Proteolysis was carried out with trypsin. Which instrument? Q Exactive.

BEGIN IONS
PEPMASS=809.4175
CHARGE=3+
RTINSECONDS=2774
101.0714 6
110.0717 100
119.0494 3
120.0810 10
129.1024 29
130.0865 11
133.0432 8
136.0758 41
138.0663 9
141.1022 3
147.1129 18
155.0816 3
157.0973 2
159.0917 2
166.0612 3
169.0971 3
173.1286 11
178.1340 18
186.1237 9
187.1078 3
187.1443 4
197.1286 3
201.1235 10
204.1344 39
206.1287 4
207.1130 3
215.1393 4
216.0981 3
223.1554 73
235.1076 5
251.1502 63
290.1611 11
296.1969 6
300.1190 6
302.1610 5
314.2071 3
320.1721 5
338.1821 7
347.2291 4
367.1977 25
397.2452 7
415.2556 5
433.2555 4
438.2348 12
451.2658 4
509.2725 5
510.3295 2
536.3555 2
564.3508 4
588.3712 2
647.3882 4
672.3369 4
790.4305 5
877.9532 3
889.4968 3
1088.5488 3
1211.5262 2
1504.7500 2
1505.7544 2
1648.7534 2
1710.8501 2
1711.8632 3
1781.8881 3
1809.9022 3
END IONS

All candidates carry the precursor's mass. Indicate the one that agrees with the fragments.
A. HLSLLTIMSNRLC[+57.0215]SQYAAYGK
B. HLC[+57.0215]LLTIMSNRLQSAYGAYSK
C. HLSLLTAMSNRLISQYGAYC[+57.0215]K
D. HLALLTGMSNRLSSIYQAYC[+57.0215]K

A, sequence HLSLLTIMSNRLC[+57.0215]SQYAAYGK. Totals of matched b and y ions: 13 for A, 3 for B, 6 for C and 3 for D.

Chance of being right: 99%
Peaks accounted for: 147.1129 y(1)+, 204.1344 y(2)+, 367.1977 y(3)+, 438.2348 y(4)+, 509.2725 y(5)+, 672.3369 y(6)+, 1648.7534 y(14)+, 1088.5488 y(19)++, 251.1502 b(2)+, 338.1821 b(3)+, 451.2658 b(4)+, 564.3508 b(5)+, 877.9532 b(15)++, 129.1024 y(1)-H2O+, 130.0865 y(1)-NH3+, 186.1237 y(2)-H2O+, 187.1078 y(2)-NH3+, 320.1721 b(3)-H2O+, 433.2555 b(4)-H2O+, 647.3882 b(6)-H2O+, 223.1554 a(2)+, 536.3555 a(5)+, 173.1286 LS-CO internal, 187.1443 LT-CO internal, 197.1286 LT-H2O internal, 201.1235 LS internal, 207.1130 YA-CO internal, 215.1393 LT internal, 216.0981 SQ internal, 235.1076 YA internal, 296.1969 LSL-H2O internal, 314.2071 LSL internal, 415.2556 SLLT internal, 101.0714 imm(Q), 110.0717 imm(H), 133.0432 imm(C(cam)), 136.0758 imm(Y)